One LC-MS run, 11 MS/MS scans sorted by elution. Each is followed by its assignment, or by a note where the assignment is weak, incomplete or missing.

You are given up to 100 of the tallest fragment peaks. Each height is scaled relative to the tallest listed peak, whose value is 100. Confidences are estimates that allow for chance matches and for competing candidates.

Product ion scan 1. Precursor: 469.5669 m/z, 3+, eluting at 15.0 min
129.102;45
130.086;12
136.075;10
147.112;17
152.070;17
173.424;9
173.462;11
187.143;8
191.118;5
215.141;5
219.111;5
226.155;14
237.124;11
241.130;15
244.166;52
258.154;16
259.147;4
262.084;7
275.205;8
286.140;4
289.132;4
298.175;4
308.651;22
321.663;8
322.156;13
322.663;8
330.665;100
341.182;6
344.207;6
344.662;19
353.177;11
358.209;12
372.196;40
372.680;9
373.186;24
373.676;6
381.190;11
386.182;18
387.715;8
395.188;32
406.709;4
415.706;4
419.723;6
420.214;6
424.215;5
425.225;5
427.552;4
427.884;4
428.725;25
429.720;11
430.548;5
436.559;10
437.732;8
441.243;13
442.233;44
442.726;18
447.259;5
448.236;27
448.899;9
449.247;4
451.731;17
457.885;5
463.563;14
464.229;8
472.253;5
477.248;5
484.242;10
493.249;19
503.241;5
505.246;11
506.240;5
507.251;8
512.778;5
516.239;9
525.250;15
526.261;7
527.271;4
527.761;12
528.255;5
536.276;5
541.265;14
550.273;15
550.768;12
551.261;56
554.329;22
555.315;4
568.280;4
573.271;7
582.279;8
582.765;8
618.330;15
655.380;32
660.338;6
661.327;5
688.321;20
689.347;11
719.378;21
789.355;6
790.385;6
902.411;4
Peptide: unidentified
Neutral mass: 1405.679 Da

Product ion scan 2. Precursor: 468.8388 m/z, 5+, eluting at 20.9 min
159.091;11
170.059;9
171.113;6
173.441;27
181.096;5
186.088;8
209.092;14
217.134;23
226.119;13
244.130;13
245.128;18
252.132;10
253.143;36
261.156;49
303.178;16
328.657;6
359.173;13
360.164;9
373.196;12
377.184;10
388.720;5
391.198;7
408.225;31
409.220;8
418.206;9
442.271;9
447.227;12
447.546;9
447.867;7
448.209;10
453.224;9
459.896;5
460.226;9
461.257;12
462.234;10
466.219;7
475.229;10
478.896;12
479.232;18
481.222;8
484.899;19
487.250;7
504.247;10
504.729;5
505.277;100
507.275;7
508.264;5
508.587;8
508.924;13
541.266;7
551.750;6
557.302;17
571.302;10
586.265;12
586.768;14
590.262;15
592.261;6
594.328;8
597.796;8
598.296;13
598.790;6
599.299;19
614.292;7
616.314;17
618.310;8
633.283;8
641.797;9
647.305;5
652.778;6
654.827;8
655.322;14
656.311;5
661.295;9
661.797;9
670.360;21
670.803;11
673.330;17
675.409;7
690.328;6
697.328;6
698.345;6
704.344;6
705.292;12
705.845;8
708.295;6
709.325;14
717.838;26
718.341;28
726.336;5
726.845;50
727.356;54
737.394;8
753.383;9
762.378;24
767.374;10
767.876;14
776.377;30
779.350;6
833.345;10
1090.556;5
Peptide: LGYQHKW(ox)AGHNSGVVGQPFNK
Probability correct: 0.65
Could also be: LGYQHKWAGH(ox)NSGVVGQPFNK (confidence 0.05); something else (confidence 0.30)
Neutral mass: 2339.158 Da
Assignments (best match):
imm(W): 159.091
b(2)+: 171.113
y(2)-NH3+: 244.130
y(4)++: 253.143
y(2)+: 261.156
PFN internal: 359.173
y(3)-NH3+: 391.198
y(3)+: 408.225
b(4)+: 462.234
b(13)+++: 484.899
y(4)+: 505.277
y(10)-NH3++: 508.264
a(5)+: 571.302
b(10)++: 597.796
b(5)+: 599.299
y(5)-NH3+: 616.314
y(6)-NH3+: 673.330
b(13)-H2O++: 717.838
b(13)-H2O++ isotope: 718.341
b(13)++: 726.845
b(14)-H2O++: 767.374
b(14)-H2O++ isotope: 767.876
b(14)++: 776.377

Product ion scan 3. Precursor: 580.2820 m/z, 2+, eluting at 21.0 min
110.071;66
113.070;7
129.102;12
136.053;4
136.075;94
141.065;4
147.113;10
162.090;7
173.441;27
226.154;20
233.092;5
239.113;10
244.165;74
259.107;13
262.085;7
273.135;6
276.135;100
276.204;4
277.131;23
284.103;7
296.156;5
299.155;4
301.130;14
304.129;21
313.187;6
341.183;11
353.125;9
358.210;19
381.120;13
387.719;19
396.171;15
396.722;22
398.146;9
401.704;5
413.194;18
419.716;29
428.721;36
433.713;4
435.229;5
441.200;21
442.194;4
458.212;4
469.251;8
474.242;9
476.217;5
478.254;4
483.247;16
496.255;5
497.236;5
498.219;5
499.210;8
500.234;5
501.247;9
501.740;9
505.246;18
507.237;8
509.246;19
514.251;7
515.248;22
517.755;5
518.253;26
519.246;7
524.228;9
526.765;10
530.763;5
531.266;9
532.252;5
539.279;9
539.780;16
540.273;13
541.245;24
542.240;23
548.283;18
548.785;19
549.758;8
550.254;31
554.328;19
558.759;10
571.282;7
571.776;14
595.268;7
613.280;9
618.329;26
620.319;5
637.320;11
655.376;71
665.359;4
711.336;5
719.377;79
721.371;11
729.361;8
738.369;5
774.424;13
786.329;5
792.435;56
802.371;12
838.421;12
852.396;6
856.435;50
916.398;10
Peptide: (+26)-NYHTLM(ox)NPK
Probability correct: 0.90
Taxon: Fusobacterium nucleatum; Neutral mass: 1158.549 Da
Assignments:
imm(H): 110.071
a(1)+: 113.070
y(1)-H2O+: 129.102
imm(Y): 136.075
b(1)+: 141.065
y(1)+: 147.113
y(2)-H2O+: 226.154
HT internal: 239.113
y(2)+: 244.165
M(ox)N internal: 262.085
YH-CO internal: 273.135
a(2)+: 276.135
YH internal: 301.130
b(2)+: 304.129
y(3)-NH3+: 341.183
y(3)+: 358.210
y(7)-CH4SO++: 396.722
a(3)+: 413.194
y(7)-H2O++: 419.716
y(7)++: 428.721
TLM(ox)N internal: 476.217
b(8)-H2O++: 498.219
y(8)-H2O++: 501.247
y(8)-NH3++: 501.740
y(4)+: 505.246
b(4)-H2O+: 524.228
b(4)+: 542.240
prec-CH4SO++: 548.283
prec-CH4SO++ isotope: 548.785
y(5)-CH4SO+: 554.328
prec-H2O++: 571.282
prec-NH3++: 571.776
y(5)+: 618.329
y(6)-CH4SO+: 655.376
y(6)+: 719.377
y(7)-CH4SO+: 792.435
y(7)-H2O+: 838.421
b(7)-CH4SO+: 852.396
y(7)+: 856.435
b(7)+: 916.398

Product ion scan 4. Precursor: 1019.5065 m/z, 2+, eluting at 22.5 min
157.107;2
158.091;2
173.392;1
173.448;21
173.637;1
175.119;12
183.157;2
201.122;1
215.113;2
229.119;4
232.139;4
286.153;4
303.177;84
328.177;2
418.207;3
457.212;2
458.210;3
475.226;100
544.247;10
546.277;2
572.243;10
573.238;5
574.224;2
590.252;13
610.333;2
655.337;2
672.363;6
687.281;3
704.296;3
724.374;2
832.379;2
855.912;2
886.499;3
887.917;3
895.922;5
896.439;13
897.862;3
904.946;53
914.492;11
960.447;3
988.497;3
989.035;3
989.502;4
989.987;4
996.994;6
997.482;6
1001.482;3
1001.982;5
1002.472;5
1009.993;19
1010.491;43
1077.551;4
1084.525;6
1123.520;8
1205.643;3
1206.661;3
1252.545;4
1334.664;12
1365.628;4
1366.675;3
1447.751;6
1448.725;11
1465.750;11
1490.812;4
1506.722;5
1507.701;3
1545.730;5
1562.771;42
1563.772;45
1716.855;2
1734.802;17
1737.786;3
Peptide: IDVTSRLEYKQNN(deam)GDAGR via the M+1 peak
Probability correct: 0.90
Formula: C84H137N27O32; Taxon: Fusobacterium nucleatum; Neutral mass: 2036.998 Da (M+1 peak)
Assignments:
y(1)-H2O+: 157.107
y(1)-NH3+: 158.091
y(1)+: 175.119
a(2)+: 201.122
y(2)-NH3+: 215.113
b(2)+: 229.119
y(2)+: 232.139
y(3)-NH3+: 286.153
y(3)+: 303.177
y(4)+: 418.207
y(5)-H2O+: 457.212
y(5)+: 475.226
y(6)-H2O+: 572.243
y(6)+: 590.252
b(6)-NH3+: 655.337
b(6)+: 672.363
y(7)-NH3+: 687.281
y(7)+: 704.296
b(12)++: 724.374
a(8)+: 886.499
y(16)-NH3++: 896.439
y(16)++: 904.946
b(8)+: 914.492
y(9)+: 960.447
prec-H2O++: 1009.993
prec-NH3++: 1010.491
b(9)+: 1077.551
y(10)+: 1123.520
b(10)+: 1205.643
y(11)+: 1252.545
y(12)+: 1365.628
b(12)+: 1447.751
b(13)-NH3+: 1545.730
b(13)+: 1562.771
b(13)+ isotope: 1563.772
b(15)+: 1734.802

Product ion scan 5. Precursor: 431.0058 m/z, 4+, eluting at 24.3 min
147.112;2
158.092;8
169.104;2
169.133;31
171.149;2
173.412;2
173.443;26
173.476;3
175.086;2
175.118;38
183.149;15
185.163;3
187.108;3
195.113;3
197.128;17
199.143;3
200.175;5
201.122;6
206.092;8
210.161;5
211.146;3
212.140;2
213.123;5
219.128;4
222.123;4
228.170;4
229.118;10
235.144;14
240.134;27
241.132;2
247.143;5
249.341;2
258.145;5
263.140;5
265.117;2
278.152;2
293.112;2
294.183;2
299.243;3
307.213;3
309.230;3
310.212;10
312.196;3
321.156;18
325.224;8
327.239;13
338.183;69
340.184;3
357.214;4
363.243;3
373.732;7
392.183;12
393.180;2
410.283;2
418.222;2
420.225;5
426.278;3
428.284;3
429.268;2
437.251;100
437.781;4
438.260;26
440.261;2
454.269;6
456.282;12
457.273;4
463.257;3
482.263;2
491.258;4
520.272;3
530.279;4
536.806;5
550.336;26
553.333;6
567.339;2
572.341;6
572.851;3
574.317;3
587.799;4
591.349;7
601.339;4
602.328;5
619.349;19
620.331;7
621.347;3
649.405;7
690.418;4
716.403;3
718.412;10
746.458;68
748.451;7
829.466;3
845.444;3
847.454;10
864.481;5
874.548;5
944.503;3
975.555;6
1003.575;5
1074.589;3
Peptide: KVVEYVEKPVIVYR
Probability correct: 0.99
Formula: C82H133N19O21; Taxon: Fusobacterium nucleatum; Neutral mass: 1719.994 Da
Assignments:
y(1)-NH3+: 158.092
PV-CO internal: 169.133
VV-CO internal: 171.149
y(1)+: 175.118
PV internal: 197.128
VV internal: 199.143
a(2)+: 200.175
VE-CO internal: 201.122
b(2)-H2O+: 210.161
b(2)-NH3+: 211.146
y(3)++: 219.128
b(2)+: 228.170
VE internal: 229.118
YV-CO internal: 235.144
EK-H2O internal: 240.134
EK internal: 258.145
YV internal: 263.140
EY-CO internal: 265.117
EY internal: 293.112
a(3)+: 299.243
b(3)-H2O+: 309.230
b(3)-NH3+: 310.212
y(2)-NH3+: 321.156
KPV internal: 325.224
b(3)+: 327.239
y(2)+: 338.183
VEK internal: 357.214
y(6)++: 373.732
VEY internal: 392.183
y(3)-NH3+: 420.225
a(4)+: 428.284
y(7)-NH3++: 429.268
y(3)+: 437.251
y(7)++: 437.781
VEKP internal: 454.269
b(4)+: 456.282
b(9)++: 536.806
y(4)+: 550.336
PVIVY internal: 572.341
a(5)+: 591.349
b(5)-H2O+: 601.339
b(5)-NH3+: 602.328
b(5)+: 619.349
y(5)+: 649.405
a(6)+: 690.418
b(6)+: 718.412
y(6)+: 746.458
b(7)+: 847.454
y(7)+: 874.548
b(8)+: 975.555

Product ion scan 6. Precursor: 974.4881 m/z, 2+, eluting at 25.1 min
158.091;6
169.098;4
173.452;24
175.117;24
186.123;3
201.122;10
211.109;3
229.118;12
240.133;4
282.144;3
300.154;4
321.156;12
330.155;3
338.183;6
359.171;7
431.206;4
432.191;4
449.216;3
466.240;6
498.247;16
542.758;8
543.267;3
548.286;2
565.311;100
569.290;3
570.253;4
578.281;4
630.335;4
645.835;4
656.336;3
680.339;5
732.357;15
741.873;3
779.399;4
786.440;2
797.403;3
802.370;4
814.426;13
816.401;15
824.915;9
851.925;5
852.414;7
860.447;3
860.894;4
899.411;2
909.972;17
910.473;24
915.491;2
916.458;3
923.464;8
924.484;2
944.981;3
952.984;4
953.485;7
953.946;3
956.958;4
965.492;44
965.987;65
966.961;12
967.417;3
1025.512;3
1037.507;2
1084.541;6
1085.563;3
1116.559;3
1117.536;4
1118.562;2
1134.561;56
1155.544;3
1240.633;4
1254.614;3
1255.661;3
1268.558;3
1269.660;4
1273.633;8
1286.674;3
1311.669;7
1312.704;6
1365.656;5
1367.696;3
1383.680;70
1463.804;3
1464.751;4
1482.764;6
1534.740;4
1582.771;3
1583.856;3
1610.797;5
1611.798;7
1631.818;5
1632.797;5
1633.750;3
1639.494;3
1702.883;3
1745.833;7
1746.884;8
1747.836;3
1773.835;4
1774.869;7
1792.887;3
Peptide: EVAPAW(kyn)RPNGSVDVQYR
Probability correct: 0.85
Could also be: something else (confidence 0.15)
Formula: C85H130N26O27; Taxon: Fusobacterium nucleatum; Neutral mass: 1946.962 Da
Assignments:
y(1)-NH3+: 158.091
AP internal: 169.098
y(1)+: 175.117
a(2)+: 201.122
b(2)-H2O+: 211.109
b(2)+: 229.118
APA internal: 240.133
b(3)-H2O+: 282.144
b(3)+: 300.154
y(2)-NH3+: 321.156
y(2)+: 338.183
PAW(kyn) internal: 359.171
y(3)-NH3+: 449.216
y(3)+: 466.240
y(4)-NH3+: 548.286
y(4)+: 565.311
PNGSVD internal: 570.253
y(11)++: 645.835
y(5)+: 680.339
y(12)-NH3++: 732.357
b(14)++: 741.873
y(6)+: 779.399
b(7)-NH3+: 797.403
b(7)+: 814.426
y(14)-NH3++: 816.401
y(14)++: 824.915
y(15)-NH3++: 851.925
y(15)++: 860.447
y(16)++: 909.972
y(16)++ isotope: 910.473
y(8)+: 923.464
prec-H2O++: 965.492
prec-NH3++: 965.987
b(9)+: 1025.512
y(9)+: 1037.507
y(10)-H2O+: 1116.559
y(10)-NH3+: 1117.536
y(10)+: 1134.561
y(11)-NH3+: 1273.633
b(13)-H2O+: 1365.656
b(13)+: 1383.680
b(14)-H2O+: 1464.751
y(13)-NH3+: 1534.740
b(15)+: 1610.797
b(15)+ isotope: 1611.798
y(14)-NH3+: 1631.818
b(16)+: 1773.835

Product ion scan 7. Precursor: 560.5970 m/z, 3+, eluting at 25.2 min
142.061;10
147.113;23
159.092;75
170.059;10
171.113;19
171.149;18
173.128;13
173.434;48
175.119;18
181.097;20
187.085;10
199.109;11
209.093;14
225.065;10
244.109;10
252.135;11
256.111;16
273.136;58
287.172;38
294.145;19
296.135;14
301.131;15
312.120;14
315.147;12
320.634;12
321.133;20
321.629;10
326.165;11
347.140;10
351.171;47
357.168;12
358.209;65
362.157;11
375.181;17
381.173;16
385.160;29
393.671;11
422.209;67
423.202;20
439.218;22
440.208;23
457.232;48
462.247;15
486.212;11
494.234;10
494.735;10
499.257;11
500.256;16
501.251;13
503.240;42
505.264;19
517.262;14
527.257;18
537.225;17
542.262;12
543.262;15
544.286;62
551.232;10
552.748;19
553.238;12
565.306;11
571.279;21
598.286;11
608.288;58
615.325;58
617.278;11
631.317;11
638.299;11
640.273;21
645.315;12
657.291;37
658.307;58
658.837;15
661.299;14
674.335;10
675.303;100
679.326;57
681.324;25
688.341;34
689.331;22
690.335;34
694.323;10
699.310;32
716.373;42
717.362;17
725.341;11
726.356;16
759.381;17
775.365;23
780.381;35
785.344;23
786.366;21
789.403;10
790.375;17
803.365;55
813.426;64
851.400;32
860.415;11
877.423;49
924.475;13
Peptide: NWRW(diox)QPTAWAGM(ox)K
Probability correct: 0.90
Formula: C76H106N22O20S; Taxon: Fusobacterium nucleatum; Neutral mass: 1678.769 Da
Assignments:
y(1)+: 147.113
imm(W): 159.092
a(2)+: 273.136
y(3)-CH4SO+: 287.172
y(2)+: 294.145
y(5)-NH3++: 296.135
b(2)+: 301.131
WAG internal: 315.147
y(3)+: 351.171
y(4)-CH4SO+: 358.209
b(5)-NH3++: 393.671
y(4)+: 422.209
y(8)++: 439.218
b(3)-NH3+: 440.208
b(3)+: 457.232
y(9)-H2O++: 494.234
y(9)-NH3++: 494.735
y(9)++: 503.240
y(5)+: 608.288
y(6)-CH4SO+: 615.325
b(4)-H2O+: 657.291
b(4)+: 675.303
y(6)+: 679.326
y(11)-H2O++: 681.324
y(11)++: 690.335
y(7)-CH4SO+: 716.373
a(5)+: 775.365
y(7)+: 780.381
b(5)-H2O+: 785.344
b(5)+: 803.365
y(8)-CH4SO+: 813.426
y(8)+: 877.423

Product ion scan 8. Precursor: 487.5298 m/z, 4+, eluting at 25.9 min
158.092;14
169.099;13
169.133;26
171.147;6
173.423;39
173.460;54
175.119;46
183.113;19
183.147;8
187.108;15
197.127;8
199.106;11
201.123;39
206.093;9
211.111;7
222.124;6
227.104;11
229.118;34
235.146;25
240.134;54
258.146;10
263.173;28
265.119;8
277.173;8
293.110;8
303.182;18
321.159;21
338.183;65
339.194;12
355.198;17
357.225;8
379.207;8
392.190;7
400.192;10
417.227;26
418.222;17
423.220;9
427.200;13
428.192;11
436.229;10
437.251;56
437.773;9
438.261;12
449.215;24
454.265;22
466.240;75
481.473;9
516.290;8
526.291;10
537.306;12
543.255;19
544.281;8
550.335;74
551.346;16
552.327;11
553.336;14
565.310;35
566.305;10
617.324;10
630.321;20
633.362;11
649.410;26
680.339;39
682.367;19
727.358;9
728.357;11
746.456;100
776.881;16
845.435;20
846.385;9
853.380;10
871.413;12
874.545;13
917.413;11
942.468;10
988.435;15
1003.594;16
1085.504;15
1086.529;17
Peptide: PEKVVEYVEKPVIVYR
Probability correct: 0.99
Formula: C92H147N21O25; Taxon: Fusobacterium nucleatum; Neutral mass: 1946.090 Da
Assignments:
y(1)-NH3+: 158.092
b(3)-H2O++: 169.099
y(1)+: 175.119
a(2)+: 199.106
b(2)+: 227.104
b(5)++: 277.173
y(2)-NH3+: 321.159
y(2)+: 338.183
b(3)+: 355.198
b(7)++: 423.220
y(3)+: 437.251
y(7)++: 437.773
b(4)+: 454.265
b(14)+++: 537.306
y(4)+: 550.335
b(5)+: 553.336
y(10)++: 633.362
y(5)+: 649.410
b(6)+: 682.367
y(6)+: 746.456
b(7)+: 845.435
y(7)+: 874.545
y(8)+: 1003.594

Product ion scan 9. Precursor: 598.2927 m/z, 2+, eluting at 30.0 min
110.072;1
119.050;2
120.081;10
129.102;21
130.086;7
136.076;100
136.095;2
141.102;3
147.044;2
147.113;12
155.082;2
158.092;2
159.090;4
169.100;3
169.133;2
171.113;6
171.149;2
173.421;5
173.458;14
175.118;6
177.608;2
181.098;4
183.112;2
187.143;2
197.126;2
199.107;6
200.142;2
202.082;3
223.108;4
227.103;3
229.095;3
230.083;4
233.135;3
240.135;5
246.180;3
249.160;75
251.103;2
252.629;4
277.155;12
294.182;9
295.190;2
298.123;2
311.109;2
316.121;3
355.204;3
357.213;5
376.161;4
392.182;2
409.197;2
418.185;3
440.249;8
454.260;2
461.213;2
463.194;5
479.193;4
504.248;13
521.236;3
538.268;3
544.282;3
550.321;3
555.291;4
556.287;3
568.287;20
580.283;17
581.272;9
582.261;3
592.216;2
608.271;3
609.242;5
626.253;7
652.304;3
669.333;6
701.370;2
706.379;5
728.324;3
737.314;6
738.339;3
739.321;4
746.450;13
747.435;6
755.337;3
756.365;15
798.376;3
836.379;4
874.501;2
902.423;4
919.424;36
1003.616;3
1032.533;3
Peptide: YIYSNNFFK
Probability correct: 0.99
Formula: C59H78N12O15; Taxon: Fusobacterium nucleatum; Neutral mass: 1194.571 Da
Assignments:
imm(F): 120.081
y(1)-H2O+: 129.102
y(1)-NH3+: 130.086
imm(Y): 136.076
y(1)+: 147.113
SN internal: 202.082
YS-CO internal: 223.108
NN internal: 229.095
a(2)+: 249.160
YS internal: 251.103
b(2)+: 277.155
y(2)+: 294.182
NNF internal: 376.161
SNNF internal: 463.194
y(4)-NH3+: 538.268
y(4)+: 555.291
y(5)-NH3+: 652.304
y(5)+: 669.333
b(6)-H2O+: 737.314
b(6)+: 755.337
y(6)+: 756.365
y(7)+: 919.424
y(8)+: 1032.533

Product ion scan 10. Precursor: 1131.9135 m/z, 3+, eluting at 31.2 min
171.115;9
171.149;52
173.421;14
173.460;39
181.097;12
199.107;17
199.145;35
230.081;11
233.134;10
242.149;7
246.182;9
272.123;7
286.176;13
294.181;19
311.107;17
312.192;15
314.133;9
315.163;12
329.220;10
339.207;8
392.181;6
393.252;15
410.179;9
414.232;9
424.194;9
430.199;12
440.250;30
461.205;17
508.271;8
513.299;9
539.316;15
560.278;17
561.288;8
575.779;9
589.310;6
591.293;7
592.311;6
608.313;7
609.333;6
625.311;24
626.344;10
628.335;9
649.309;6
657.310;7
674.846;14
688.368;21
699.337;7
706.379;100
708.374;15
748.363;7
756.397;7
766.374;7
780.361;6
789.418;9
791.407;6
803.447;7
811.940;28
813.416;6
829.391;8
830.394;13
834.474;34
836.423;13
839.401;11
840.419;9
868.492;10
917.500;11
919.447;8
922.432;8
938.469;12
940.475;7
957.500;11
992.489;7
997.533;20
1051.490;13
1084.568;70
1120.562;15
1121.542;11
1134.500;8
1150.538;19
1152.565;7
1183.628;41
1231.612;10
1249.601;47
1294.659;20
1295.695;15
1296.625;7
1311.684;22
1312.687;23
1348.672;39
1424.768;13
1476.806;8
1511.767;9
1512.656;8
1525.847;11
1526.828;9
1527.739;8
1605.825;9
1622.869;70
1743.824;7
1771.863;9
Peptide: VVSAK(fo)DSNKYEVYM(ox)LPTLQVSYKPTDFVK
Probability correct: 0.80
Could also be: VVSAKDSNK(fo)YEVYM(ox)LPTLQVSYKPTDFVK (confidence 0.10)
Taxon: Fusobacterium nucleatum; Neutral mass: 3392.719 Da
Assignments (best match):
a(2)+: 171.149
PT-H2O internal: 181.097
PT internal: 199.107
b(2)+: 199.145
LQ internal: 242.149
y(2)+: 246.182
K(fo)D internal: 272.123
b(3)+: 286.176
LPT-H2O internal: 294.181
YM(ox) internal: 311.107
LPT internal: 312.192
PTD internal: 314.133
b(4)-H2O+: 339.207
YEV internal: 392.181
y(3)+: 393.252
VSAK(fo) internal: 414.232
PTLQ internal: 440.250
PTDF internal: 461.205
y(4)+: 508.271
b(5)+: 513.299
PTLQV internal: 539.316
y(10)++: 592.311
y(5)+: 609.333
b(11)++: 625.311
b(6)+: 628.335
b(12)++: 674.846
y(6)-H2O+: 688.368
y(6)+: 706.379
y(14)++: 811.940
b(8)+: 829.391
y(7)+: 834.474
y(15)++: 868.492
b(9)-NH3+: 940.475
b(9)+: 957.500
y(8)+: 997.533
y(9)+: 1084.568
b(10)+: 1120.562
y(10)+: 1183.628
b(11)-H2O+: 1231.612
b(11)+: 1249.601
y(11)-NH3+: 1294.659
y(11)+: 1311.684
y(11)+ isotope: 1312.687
b(12)+: 1348.672
y(12)+: 1424.768
b(13)+: 1511.767
y(13)+: 1525.847
y(14)-NH3+: 1605.825
y(14)+: 1622.869
b(15)+: 1771.863

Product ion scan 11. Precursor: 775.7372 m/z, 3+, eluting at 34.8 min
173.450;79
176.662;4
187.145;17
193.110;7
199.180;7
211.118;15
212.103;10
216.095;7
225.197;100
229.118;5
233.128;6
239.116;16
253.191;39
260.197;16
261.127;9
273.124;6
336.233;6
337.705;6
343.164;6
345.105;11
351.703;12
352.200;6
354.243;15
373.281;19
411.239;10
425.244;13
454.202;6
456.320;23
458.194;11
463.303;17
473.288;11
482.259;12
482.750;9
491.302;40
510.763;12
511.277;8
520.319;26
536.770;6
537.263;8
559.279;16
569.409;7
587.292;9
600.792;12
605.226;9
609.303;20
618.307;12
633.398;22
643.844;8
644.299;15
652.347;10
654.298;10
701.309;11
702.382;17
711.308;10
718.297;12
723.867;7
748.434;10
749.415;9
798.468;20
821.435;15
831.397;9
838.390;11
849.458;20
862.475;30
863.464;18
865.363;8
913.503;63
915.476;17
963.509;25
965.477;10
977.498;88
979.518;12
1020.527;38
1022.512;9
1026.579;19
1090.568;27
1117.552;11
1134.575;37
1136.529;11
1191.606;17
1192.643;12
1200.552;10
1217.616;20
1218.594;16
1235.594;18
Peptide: (+26)-IITHPNFNGNTLDNDIM(ox)LIK
Probability correct: 0.85
Could also be: something else (confidence 0.15)
Taxon: Sus scrofa; Neutral mass: 2324.190 Da
Assignments:
y(3)++: 187.145
TH-CO internal: 211.118
PN internal: 212.103
a(2)+: 225.197
LD internal: 229.118
TH internal: 239.116
b(2)+: 253.191
y(2)+: 260.197
IM(ox) internal: 261.127
b(3)-H2O+: 336.233
LDN internal: 343.164
DND internal: 345.105
b(6)++: 351.703
ITH internal: 352.200
b(3)+: 354.243
y(3)+: 373.281
y(4)-CH4SO+: 456.320
a(4)+: 463.303
b(4)-H2O+: 473.288
b(8)++: 482.259
b(4)+: 491.302
b(9)++: 510.763
y(4)+: 520.319
b(10)-NH3++: 559.279
b(11)-H2O++: 609.303
b(11)++: 618.307
y(5)+: 633.398
b(6)+: 702.382
b(13)-NH3++: 723.867
y(6)+: 748.434
y(7)-CH4SO+: 798.468
b(15)-NH3++: 838.390
b(7)+: 849.458
y(7)+: 862.475
y(8)-CH4SO+: 913.503
b(8)+: 963.509
y(8)+: 977.498
b(9)+: 1020.527
y(9)-CH4SO+: 1026.579
y(9)+: 1090.568
b(10)-NH3+: 1117.552
b(10)+: 1134.575
y(10)+: 1191.606
b(11)-H2O+: 1217.616
b(11)-NH3+: 1218.594
b(11)+: 1235.594

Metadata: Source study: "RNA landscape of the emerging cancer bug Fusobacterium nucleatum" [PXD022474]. Material from Fusobacterium nucleatum subsp. nucleatum ATCC 23726 was analysed. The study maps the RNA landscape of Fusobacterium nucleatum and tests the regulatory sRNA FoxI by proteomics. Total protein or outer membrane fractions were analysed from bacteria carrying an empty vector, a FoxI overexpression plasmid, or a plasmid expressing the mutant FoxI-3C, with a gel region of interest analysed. Sample conditions: strain: ATCC 23726. The sample was digested using trypsin. Data were collected with HCD fragmentation on Orbitrap Fusion.